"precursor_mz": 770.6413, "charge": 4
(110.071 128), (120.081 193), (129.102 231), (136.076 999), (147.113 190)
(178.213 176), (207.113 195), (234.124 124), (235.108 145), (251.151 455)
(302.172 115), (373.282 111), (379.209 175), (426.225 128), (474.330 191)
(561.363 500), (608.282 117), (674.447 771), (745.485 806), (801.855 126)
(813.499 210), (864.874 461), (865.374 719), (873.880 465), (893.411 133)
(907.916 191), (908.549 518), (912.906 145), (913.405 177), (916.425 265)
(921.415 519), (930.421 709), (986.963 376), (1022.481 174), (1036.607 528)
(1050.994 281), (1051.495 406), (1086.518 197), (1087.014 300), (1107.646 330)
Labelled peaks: immonium H 110.071, y1-H2O 129.102, immonium Y 136.076, y1 147.113, int. AY-CO 207.113, int. AY 235.108, b2 251.151, int. IST 302.172, y3 373.282, b3 379.209, y4 474.330, y5 561.363, b5 608.282, y6 674.447, y7 745.485, b14++ 801.855, b16-H2O++ 864.874, b16-H2O++ M+1 865.374, b16++ 873.880, b8 893.411, y8 908.549, b17-H2O++ 921.415, b17++ 930.421, b18++ 986.963, b19++ 1022.481, y10 1036.607, b20++ 1050.994, b20++ M+1 1051.495, b21++ 1086.518, b21++ M+1 1087.014, y11 1107.646
Suggested sequence: IHQNN[+0.9840]GLDTENNHNGSLLAGAYAISTLIK
Assignment confidence: good
Other candidates: IHQN[+0.9840]NGLDTENNHNGSLLAGAYAISTLIK (speculative)
Error: -0.3 ppm | Cleavages seen: 17 of 28 | Residues whose order the peaks leave open: I1-H2, N4-N5, G6-D8, T9-N14, G15-S16

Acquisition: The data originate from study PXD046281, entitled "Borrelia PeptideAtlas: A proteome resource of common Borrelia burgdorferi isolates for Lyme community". The specimen is from Borreliella burgdorferi.